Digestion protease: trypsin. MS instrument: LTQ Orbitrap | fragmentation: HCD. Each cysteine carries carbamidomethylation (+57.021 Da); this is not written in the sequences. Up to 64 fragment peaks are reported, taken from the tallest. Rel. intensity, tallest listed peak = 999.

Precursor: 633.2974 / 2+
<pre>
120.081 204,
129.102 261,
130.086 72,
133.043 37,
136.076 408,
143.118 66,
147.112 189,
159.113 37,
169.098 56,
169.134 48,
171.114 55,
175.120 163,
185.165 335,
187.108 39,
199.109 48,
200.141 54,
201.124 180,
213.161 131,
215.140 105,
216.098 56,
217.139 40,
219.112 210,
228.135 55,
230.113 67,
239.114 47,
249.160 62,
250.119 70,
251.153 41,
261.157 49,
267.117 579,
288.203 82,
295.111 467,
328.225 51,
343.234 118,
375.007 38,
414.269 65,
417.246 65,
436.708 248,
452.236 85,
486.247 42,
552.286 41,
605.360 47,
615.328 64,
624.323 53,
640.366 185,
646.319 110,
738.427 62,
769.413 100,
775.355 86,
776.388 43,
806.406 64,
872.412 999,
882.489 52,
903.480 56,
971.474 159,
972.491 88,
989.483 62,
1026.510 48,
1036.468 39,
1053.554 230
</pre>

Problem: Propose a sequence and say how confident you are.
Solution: YMVPENDEIR
Estimated probability: 99%

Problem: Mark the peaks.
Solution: 175.12 = y(1); 288.20 = y(2); 417.25 = y(3); 646.32 = y(5); 775.36 = y(6); 872.41 = y(7); 436.71 = y(7)^2+; 971.47 = y(8); 486.25 = y(8)^2+; 295.11 = b(2); 267.12 = a(2); 136.08 = Imm-Y